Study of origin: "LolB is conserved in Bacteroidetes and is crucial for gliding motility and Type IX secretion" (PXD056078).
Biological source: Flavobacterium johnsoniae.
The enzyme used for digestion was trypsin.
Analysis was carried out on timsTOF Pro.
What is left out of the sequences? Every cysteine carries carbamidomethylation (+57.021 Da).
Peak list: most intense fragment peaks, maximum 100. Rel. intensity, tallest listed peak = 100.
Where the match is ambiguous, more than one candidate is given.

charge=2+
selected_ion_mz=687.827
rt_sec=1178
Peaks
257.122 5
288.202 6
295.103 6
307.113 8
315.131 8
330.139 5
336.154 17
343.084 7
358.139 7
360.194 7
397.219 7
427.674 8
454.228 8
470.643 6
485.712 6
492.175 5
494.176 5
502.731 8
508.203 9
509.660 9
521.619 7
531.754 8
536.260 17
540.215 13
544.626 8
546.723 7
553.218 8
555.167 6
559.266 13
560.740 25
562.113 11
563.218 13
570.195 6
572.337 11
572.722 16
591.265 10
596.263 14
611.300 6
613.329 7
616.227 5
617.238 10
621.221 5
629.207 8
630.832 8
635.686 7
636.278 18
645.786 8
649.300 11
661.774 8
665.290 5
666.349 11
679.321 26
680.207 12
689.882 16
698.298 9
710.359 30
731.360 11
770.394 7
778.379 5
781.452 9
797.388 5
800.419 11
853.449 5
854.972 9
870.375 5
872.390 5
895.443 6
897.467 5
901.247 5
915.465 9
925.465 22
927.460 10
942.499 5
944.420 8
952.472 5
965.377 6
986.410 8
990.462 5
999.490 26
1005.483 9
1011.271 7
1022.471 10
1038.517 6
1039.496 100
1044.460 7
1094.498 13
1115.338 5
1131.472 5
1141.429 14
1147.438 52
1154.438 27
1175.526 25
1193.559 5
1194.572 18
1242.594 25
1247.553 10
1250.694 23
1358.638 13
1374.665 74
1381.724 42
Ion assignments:
* 336.15 = y3
* 665.29 = y6
* 778.38 = y7
* 710.36 = b6
* 797.39 = b7
* 925.47 = b8
* 1039.50 = b9
* 1193.56 = b11
* 1242.59 = y11-NH3
* 454.23 = b8-H2O++
* 1022.47 = b9-NH3
* 679.32 = p-NH3++
* 330.14 = int SQN
What it could be: {"DRNPNLSQNPGY": "99%"}
Modifications: none | Elemental formula: C57H87N19O21 | Theoretical neutral mass: 1373.6324 Da | Cleavages seen: 6 of 11 | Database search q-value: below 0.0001 | Protein: RagB/SusD domain-containing protein (SAMN05444388_1265, A0A1M5W8Y5) | Protein's organism: Flavobacterium johnsoniae | Measured neutral mass: 1373.639 Da